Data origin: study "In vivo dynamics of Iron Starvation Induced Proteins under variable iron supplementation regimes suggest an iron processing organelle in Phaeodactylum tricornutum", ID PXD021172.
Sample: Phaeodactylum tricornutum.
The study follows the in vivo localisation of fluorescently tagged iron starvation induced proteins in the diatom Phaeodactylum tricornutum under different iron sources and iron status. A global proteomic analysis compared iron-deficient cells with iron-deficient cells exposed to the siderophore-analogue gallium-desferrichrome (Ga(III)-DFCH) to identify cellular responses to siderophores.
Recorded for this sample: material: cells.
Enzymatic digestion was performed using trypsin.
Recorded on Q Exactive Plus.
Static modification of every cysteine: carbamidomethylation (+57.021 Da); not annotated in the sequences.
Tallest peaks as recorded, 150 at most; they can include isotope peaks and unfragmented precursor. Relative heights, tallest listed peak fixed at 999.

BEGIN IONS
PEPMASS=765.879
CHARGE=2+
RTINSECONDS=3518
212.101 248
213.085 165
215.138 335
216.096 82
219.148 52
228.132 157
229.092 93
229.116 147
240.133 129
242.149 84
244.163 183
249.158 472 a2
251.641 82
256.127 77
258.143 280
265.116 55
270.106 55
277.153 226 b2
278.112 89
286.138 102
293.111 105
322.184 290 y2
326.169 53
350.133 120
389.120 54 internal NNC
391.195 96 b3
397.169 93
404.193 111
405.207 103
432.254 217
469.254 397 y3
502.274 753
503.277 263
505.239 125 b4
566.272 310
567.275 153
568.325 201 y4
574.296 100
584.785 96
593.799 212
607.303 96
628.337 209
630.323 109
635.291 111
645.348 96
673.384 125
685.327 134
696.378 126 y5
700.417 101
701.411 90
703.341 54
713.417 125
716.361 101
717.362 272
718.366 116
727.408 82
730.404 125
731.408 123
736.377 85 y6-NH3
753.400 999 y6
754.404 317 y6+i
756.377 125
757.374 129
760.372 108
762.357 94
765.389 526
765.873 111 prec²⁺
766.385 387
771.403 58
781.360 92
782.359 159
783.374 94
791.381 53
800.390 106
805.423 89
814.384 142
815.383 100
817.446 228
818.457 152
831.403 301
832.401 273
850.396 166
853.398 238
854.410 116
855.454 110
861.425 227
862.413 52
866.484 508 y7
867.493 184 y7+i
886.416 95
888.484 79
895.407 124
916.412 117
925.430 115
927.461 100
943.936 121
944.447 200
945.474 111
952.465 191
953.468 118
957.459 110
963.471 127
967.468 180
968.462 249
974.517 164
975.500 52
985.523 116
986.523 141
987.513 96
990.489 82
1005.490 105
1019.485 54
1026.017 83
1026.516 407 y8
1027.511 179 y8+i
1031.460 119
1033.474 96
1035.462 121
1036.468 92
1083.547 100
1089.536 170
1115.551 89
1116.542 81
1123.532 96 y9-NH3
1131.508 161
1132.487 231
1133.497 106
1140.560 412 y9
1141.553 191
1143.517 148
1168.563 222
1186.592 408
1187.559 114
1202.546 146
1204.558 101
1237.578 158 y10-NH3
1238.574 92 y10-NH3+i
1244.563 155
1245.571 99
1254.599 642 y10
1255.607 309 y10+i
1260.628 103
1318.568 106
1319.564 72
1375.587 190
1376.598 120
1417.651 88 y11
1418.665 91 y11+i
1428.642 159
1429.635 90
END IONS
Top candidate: IYNNCLGQVFFR [99%]
Modified residues: only the fixed ones | Chemical formula: C70H103N19O18S | Monoisotopic mass: 1529.7449 Da | Explained intensity: 27% | Backbone bonds with an ion: 10 of 11 | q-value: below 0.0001 | From protein: NADH-ubiquinone oxidoreductase chain 5 (nad5, F1DGQ5) | Protein positions: 568-579 | Taxon: Phaeodactylum tricornutum